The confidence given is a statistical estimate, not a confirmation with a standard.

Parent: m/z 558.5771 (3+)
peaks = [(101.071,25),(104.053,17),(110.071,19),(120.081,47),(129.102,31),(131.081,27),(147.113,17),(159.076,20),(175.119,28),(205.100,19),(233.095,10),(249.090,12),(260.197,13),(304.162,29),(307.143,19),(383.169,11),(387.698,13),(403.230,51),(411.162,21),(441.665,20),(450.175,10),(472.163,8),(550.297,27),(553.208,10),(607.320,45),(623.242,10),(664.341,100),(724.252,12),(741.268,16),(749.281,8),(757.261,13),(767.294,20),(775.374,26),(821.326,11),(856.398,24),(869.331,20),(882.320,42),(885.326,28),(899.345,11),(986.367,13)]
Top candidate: SADHPDSGDQGGFVER
Est. probability: 99%
PTMs: none; Calculated mass: 1672.7077 Da; Precursor error: +1.0 ppm; Backbone bonds with an ion: 11 of 15; Observed mass: 1672.709 Da; Order not fixed by the main ion series: S1-A2, D3-H4, P5-D6, S7-G8
Peak identities:
664.341,y6
403.230,y3
120.081,imm(F)
607.320,y5
882.320,b9
304.162,y2
175.119,y1
550.297,y4
131.081,a2
775.374,y7-NH3
101.071,imm(Q)
411.162,b4
441.665,b9(2+)
159.076,b2
767.294,b8
110.071,imm(H)
387.698,y7-H2O(2+)
383.169,a4
623.242,b6
749.281,b8-H2O

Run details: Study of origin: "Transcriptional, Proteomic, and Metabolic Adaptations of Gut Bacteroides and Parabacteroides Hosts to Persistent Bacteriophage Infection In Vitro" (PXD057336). Digestion was done with trypsin. Precursors were fragmented using HCD; instrument: Orbitrap Exploris 480.